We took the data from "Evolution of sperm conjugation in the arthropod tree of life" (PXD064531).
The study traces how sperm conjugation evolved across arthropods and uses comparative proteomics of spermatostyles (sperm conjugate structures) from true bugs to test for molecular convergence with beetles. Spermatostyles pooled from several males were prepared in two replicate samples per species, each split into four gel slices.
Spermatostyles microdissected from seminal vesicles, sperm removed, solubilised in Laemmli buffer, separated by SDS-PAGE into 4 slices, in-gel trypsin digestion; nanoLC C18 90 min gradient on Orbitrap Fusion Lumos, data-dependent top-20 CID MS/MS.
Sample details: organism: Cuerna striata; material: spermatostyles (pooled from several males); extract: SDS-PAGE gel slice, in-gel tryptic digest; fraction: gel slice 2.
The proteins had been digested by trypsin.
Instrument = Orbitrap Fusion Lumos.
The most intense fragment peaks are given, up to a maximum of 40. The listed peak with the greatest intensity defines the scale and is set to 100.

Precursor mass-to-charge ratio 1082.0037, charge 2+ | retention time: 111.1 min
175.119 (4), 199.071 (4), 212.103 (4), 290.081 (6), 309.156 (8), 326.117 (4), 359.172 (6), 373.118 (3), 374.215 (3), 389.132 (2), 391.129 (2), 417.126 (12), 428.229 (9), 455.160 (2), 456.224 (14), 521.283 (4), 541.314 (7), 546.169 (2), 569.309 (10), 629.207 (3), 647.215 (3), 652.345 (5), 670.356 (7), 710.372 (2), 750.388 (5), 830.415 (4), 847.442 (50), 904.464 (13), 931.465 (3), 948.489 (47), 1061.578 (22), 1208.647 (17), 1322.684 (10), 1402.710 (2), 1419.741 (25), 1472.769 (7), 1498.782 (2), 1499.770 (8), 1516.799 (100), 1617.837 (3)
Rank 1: C(pyrocam)LC(cam)ETPPNFITPTQFAQR
Match confidence: fair, 75%
Measured neutral mass: 2161.993 Da
Annotated peaks: 175.12 is y1 | 374.22 is y3 | 521.28 is y4 | 750.39 is y6 | 847.44 is y7 | 948.49 is y8 | 1061.58 is y9 | 1208.65 is y10 | 1322.68 is y11 | 1419.74 is y12 | 710.37 is y12^2 | 1516.80 is y13 | 1617.84 is y14 | 417.13 is b3 | 546.17 is b4 | 647.22 is b5 | 830.42 is y7-NH3 | 931.47 is y8-NH3 | 1402.71 is y12-NH3 | 1498.78 is y13-H2O | 1499.77 is y13-NH3 | 629.21 is b5-H2O | 389.13 is a3 | 212.10 is internal-PN | 290.08 is internal-C(cam)E | 309.16 is internal-PPN | 359.17 is internal-PNF | 373.12 is internal-C(cam)ET-H2O | 391.13 is internal-C(cam)ET | 456.22 is internal-PPNF | 569.31 is internal-PPNFI | 670.36 is internal-PPNFIT